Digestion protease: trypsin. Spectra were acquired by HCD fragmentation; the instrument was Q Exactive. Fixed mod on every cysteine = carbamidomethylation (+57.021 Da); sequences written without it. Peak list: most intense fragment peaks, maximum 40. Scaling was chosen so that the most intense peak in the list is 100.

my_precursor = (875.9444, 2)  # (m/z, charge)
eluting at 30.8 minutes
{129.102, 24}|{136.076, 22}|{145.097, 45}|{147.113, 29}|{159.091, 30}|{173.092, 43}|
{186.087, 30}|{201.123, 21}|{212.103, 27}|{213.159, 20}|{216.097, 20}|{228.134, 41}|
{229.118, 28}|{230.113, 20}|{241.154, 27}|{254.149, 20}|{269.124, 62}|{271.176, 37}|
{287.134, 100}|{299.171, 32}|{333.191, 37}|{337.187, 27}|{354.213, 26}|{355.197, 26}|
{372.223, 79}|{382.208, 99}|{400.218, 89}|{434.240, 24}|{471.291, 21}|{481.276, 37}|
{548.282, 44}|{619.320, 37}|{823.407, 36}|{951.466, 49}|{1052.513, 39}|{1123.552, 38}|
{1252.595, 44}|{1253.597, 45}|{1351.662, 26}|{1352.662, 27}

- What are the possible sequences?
  #1 TAGGLVEATGAGFANTWK - 99%

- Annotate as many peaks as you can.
  129.102 -> y1-18, 145.097 -> a2, 147.113 -> y1, 159.091 -> immonium W, 173.092 -> b2, 186.087 -> int. AN, 201.123 -> int. VE-28, 212.103 -> b3-18, 213.159 -> int. LV, 216.097 -> int. NT, 228.134 -> int. GGL, 229.118 -> int. VE, 230.113 -> b3, 269.124 -> b4-18, 287.134 -> b4, 299.171 -> int. AGGL, 333.191 -> y2, 372.223 -> a5, 382.208 -> b5-18, 400.218 -> b5, 434.240 -> y3, 481.276 -> b6-18, 548.282 -> y4, 619.320 -> y5, 823.407 -> y7, 951.466 -> y9, 1052.513 -> y10, 1123.552 -> y11, 1252.595 -> y12, 1253.597 -> y12 13C, 1351.662 -> y13, 1352.662 -> y13 13C